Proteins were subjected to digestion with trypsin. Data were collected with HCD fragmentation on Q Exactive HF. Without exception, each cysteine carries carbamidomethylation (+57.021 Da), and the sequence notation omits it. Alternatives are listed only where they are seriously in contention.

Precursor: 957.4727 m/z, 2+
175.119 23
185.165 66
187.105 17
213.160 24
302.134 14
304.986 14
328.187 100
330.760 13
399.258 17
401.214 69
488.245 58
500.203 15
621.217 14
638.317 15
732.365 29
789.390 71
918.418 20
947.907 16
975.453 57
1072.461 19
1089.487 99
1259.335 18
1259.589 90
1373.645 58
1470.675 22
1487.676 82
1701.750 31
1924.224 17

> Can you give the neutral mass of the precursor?
By the relation M = (m/z − 1.00728) × 2, M is 1912.931 Da.

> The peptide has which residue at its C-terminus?
R, arginine.

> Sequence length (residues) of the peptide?
Number of residues: 18.

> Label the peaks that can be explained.
175.12 = y1, 401.21 = y3, 488.25 = y4, 732.37 = y6, 789.39 = y7, 918.42 = y8, 975.45 = y9, 1089.49 = y10, 1259.59 = y12, 1373.65 = y13, 1487.68 = y14, 1701.75 = y16, 213.16 = b2, 328.19 = b3, 1072.46 = y10-17, 1470.68 = y14-17, 638.32 = b6-17, 185.17 = a2

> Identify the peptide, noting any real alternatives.
VIDVNNGLNGEGPFSPER
P(correct): 99%

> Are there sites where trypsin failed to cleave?
The peptide contains none.

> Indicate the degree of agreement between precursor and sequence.
m/z (calc) = 957.4712; error = +1.5 ppm.